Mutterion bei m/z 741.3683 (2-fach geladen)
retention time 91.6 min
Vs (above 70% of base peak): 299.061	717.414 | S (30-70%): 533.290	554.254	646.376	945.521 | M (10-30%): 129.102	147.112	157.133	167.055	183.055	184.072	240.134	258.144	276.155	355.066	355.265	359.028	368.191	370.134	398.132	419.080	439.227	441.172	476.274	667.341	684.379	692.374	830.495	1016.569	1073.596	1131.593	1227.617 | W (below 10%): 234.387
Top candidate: LAS(ph)GGADLALGSIEK, confident, 99%
Mods: phosphorylation on S3
Theoretical neutral mass: 1480.7174 Da
Backbone bonds with an ion: 10 of 14
From protein: Perilipin-1 (PLIN1, O60240)
Residues: 172-186
Organism: Homo sapiens
Order taken from the database: L1-G4, S12-I13
Ion assignments:
m/z 717.414: y7
m/z 945.521: y9
m/z 533.290: y5
m/z 646.376: y6
m/z 554.254: b7-H3PO4
m/z 830.495: y8
m/z 1016.569: y10
m/z 476.274: y4
m/z 667.341: b8-H3PO4
m/z 258.144: y2-H2O
m/z 439.227: b6-H3PO4
m/z 368.191: b5-H3PO4
m/z 1073.596: y11
m/z 129.102: y1-H2O
m/z 692.374: precursor-H3PO4(2+)
m/z 276.155: y2
m/z 157.133: a2
m/z 147.112: y1

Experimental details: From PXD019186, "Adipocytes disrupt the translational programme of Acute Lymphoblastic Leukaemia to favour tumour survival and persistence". Sample organism: Homo sapiens. Sample details: strain: Nalm-6; material: leukaemia cells isolated from co-culture; health: acute lymphoblastic leukaemia; medium: RPMI 1640 with 10% FBS; extract: phosphopeptides (TiO2 enrichment). The proteins had been digested by trypsin. Instrument of acquisition: Q Exactive.